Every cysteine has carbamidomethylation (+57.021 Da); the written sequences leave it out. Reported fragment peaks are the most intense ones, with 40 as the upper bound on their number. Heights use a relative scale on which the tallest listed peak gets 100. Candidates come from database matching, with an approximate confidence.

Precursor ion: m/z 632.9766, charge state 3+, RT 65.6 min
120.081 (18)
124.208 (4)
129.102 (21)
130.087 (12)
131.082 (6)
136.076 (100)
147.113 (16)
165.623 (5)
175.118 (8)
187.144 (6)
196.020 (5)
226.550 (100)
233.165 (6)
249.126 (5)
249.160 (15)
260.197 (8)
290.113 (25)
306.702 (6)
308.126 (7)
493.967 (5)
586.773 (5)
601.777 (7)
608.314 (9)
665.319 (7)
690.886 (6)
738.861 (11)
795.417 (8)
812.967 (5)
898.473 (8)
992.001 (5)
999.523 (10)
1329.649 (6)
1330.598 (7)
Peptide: GSYLFDSQTGDRFYLK
Estimated confidence: 90%
Mods: none | Chemical formula: C87H125N21O27 | Calculated monoisotopic mass: 1895.9054 Da | Mass error: +1.4 ppm | Backbone bonds with an ion: 7 of 15 | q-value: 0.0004 | Precursor neutral mass: 1895.908 Da
Fragment annotation: imm Y (136.08); b3-H2O (290.11); y1-H2O (129.10); imm F (120.08); y1 (147.11); y1-NH3 (130.09); y12²⁺ (738.86); y8 (999.52); y2 (260.20); y7 (898.47); y13²⁺ (795.42); y11²⁺ (665.32); b3 (308.13); y11 (1329.65)

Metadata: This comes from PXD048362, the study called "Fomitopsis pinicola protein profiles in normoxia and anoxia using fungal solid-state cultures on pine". Derived from Fomitopsis pinicola. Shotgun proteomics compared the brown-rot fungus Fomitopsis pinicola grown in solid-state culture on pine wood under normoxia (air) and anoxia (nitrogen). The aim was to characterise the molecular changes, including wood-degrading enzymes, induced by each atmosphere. Digestion of the proteins employed trypsin. The experiment used Orbitrap Exploris 480 as its mass spectrometer.